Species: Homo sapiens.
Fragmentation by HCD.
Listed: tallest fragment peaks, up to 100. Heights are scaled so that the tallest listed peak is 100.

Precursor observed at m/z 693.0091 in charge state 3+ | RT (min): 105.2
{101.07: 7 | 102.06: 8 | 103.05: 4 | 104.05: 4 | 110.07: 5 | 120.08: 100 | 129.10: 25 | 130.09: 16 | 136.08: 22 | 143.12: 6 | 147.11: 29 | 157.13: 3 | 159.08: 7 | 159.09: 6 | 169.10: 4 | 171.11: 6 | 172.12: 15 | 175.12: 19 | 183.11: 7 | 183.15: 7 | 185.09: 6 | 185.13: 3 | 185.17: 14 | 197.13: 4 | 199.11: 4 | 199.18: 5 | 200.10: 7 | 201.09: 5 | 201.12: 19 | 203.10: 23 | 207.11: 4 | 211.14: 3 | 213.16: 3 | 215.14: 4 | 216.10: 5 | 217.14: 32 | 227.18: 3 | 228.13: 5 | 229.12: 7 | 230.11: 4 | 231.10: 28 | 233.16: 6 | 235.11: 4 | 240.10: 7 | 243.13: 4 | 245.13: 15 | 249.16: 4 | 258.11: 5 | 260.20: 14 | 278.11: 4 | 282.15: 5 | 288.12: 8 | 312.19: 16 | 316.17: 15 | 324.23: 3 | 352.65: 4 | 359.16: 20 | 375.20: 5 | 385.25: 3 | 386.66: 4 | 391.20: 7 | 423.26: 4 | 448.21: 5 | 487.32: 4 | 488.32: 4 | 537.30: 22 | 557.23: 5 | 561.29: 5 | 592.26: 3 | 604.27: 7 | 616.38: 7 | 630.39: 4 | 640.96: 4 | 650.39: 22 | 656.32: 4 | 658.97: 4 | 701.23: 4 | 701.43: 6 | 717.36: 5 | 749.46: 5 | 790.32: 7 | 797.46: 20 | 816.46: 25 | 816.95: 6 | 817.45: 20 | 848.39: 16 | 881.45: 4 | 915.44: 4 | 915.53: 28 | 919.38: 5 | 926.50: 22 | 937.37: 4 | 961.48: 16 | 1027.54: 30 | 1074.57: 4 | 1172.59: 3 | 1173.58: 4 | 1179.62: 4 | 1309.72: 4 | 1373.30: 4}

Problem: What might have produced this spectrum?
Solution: TEEQSQSFLTEFINYIK
Estimated confidence: almost certain, 99%
Competing matches: -

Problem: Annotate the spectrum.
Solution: 147.11 (y1) | 260.20 (y2) | 423.26 (y3) | 537.30 (y4) | 650.39 (y5) | 797.46 (y6) | 926.50 (y7) | 1027.54 (y8) | 231.10 (b2) | 790.32 (b7) | 129.10 (y1-H2O) | 130.09 (y1-NH3) | 557.23 (b5-H2O) | 919.38 (b8-H2O) | 203.10 (a2) | 375.20 (FIN internal) | 391.20 (INY internal) | 101.07 (imm. Q) | 102.06 (imm. E) | 120.08 (imm. F) | 136.08 (imm. Y)

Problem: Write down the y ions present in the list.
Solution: y1, y2, y3, y4, y5, y6, y7 and y8.